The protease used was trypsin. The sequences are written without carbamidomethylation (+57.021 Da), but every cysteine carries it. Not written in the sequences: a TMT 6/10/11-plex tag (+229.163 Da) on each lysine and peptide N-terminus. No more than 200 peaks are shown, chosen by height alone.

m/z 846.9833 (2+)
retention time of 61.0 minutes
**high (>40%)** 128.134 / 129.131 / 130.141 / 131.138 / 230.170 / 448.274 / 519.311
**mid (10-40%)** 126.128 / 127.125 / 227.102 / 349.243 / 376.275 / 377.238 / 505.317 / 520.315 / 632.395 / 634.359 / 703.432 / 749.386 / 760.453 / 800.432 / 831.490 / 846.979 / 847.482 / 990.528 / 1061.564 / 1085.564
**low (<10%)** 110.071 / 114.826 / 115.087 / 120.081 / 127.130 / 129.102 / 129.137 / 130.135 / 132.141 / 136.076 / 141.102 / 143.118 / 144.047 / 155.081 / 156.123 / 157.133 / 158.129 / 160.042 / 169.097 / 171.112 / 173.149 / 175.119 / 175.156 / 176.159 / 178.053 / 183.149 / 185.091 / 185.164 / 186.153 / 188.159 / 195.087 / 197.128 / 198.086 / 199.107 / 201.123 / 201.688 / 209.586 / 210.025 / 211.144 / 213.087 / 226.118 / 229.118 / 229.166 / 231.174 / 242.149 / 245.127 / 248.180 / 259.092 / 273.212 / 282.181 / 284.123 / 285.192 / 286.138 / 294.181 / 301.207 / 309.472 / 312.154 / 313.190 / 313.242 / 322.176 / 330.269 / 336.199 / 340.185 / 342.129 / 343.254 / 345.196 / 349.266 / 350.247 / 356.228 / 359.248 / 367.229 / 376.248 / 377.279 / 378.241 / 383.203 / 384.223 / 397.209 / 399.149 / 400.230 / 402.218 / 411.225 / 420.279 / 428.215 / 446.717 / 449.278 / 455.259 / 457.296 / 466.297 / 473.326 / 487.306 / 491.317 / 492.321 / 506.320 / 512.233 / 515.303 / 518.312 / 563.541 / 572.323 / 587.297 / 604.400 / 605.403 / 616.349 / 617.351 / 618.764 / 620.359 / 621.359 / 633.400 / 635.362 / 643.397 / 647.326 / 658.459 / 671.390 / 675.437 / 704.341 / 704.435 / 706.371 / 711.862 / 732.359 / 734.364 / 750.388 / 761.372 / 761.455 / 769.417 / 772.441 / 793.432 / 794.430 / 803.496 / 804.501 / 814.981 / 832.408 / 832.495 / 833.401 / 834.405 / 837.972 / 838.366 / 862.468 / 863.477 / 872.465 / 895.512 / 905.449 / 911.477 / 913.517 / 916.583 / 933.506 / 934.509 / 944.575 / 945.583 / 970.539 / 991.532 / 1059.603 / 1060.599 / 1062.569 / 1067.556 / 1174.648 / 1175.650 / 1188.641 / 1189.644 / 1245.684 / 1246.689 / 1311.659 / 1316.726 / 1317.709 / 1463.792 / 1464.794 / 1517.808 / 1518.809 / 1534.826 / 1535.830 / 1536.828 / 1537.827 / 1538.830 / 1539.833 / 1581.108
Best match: FAALAGAIDEEK, probability 99%
Calculated mass: 1691.9500 Da
Explained intensity: 79%
Bonds covered: 11 of 11
Neutral mass: 1691.952 Da
Marked peaks:
* 120.081 = immonium F
* 126.128 = tag reporter
* 127.125 = tag reporter
* 127.130 = tag reporter
* 128.134 = tag reporter
* 129.131 = tag reporter
* 129.137 = tag reporter
* 130.135 = tag reporter
* 130.141 = tag reporter
* 131.138 = tag reporter
* 132.141 = tag reporter iso1
* 201.123 = int(ID-CO)
* 229.118 = int(ID)
* 230.170 = whole tag
* 231.174 = whole tag iso1
* 242.149 = int(LAG)
* 259.092 = int(EE)
* 349.243 = a1
* 350.247 = a1 iso1
* 359.248 = y1-NH3
* 376.275 = y1
* 377.238 = b1
* 377.279 = y1 iso1
* 378.241 = b1 iso1
* 420.279 = a2
* 448.274 = b2
* 449.278 = b2 iso1
* 487.306 = y2-H2O
* 491.317 = a3
* 492.321 = a3 iso1
* 505.317 = y2
* 506.320 = y2 iso1
* 519.311 = b3
* 520.315 = b3 iso1
* 604.400 = a4
* 605.403 = a4 iso1
* 616.349 = y3-H2O
* 617.351 = y3-H2O iso1
* 632.395 = b4
* 633.400 = b4 iso1
* 634.359 = y3
* 635.362 = y3 iso1
* 675.437 = a5
* 703.432 = b5
* 704.435 = b5 iso1
* 732.359 = y4-NH3
* 749.386 = y4
* 750.388 = y4 iso1
* 760.453 = b6
* 761.455 = b6 iso1
* 803.496 = a7
* 804.501 = a7 iso1
* 831.490 = b7
* 832.495 = b7 iso1
* 837.972 = precursor-H2O++
* 846.979 = precursor++
* 847.482 = precursor++ iso1
* 862.468 = y5
* 863.477 = y5 iso1
* 916.583 = a8
* 933.506 = y6
* 934.509 = y6 iso1
* 944.575 = b8
* 945.583 = b8 iso1
* 990.528 = y7
* 991.532 = y7 iso1
* 1059.603 = b9
* 1060.599 = b9 iso1
* 1061.564 = y8
* 1062.569 = y8 iso1
* 1174.648 = y9
* 1175.650 = y9 iso1
* 1188.641 = b10
* 1189.644 = b10 iso1
* 1245.684 = y10
* 1246.689 = y10 iso1
* 1316.726 = y11